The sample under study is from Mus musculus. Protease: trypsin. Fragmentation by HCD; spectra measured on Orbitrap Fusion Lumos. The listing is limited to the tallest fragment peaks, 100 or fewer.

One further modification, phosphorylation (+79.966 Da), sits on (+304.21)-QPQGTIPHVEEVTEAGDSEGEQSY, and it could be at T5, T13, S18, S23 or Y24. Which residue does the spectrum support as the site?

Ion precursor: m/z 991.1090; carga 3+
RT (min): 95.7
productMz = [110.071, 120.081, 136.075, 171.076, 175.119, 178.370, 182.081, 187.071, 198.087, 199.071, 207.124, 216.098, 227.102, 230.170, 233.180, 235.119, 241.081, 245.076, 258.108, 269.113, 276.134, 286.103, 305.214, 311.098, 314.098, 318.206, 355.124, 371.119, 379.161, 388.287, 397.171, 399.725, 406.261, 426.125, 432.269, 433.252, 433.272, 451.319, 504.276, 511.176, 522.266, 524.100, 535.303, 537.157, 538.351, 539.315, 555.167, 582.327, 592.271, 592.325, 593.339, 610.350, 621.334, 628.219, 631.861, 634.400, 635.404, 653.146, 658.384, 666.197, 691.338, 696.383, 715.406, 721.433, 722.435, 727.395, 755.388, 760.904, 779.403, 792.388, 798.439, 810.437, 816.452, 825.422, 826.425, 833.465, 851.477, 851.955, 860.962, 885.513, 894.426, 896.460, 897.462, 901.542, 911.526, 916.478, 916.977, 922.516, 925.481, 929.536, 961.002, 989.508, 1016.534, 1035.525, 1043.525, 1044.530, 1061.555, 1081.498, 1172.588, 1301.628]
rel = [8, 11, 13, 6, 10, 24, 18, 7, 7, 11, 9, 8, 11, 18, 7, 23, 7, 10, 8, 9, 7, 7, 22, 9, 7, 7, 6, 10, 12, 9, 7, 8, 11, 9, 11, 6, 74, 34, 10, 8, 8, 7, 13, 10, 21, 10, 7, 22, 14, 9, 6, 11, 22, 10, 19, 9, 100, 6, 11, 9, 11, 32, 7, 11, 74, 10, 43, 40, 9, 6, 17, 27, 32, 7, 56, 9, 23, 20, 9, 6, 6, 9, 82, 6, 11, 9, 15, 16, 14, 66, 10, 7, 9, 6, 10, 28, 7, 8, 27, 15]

b13^2 at 860.962, b14^2 at 925.481 and b15^2 at 961.002 will fit S18 but will not fit T13. Ion(s) y2 at 269.113 and y3 at 397.171: match for S18, no match for S23. Ion evidence (y1 at 182.081, y2 at 269.113 and y3 at 397.171) fits S18, not Y24. Assigned site S18: (+304.21)-QPQGTIPHVEEVTEAGDS(+79.97)EGEQSY.

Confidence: fairly high, 90%
Peak identities: imm(H) = 110.071 | imm(Y) = 136.075 | y1 = 182.081 | int. EAG = 258.108 | y2 = 269.113 | cleaved tag = 305.214 | y3-18 = 379.161 | y3 = 397.171 | b1 = 433.272 | b8^2 = 582.327 | int. PHVEE = 592.271 | b9^2 = 631.861 | b3 = 658.384 | int. PHVEEV = 691.338 | b10^2 = 696.383 | b4 = 715.406 | b11^2 = 760.904 | b5-18 = 798.439 | b12^2 = 810.437 | b5 = 816.452 | b13-18^2 = 851.955 | b13^2 = 860.962 | a6 = 901.542 | b6-18 = 911.526 | b14-18^2 = 916.478 | b14-17^2 = 916.977 | b14^2 = 925.481 | b6 = 929.536 | b15^2 = 961.002 | b16^2 = 989.508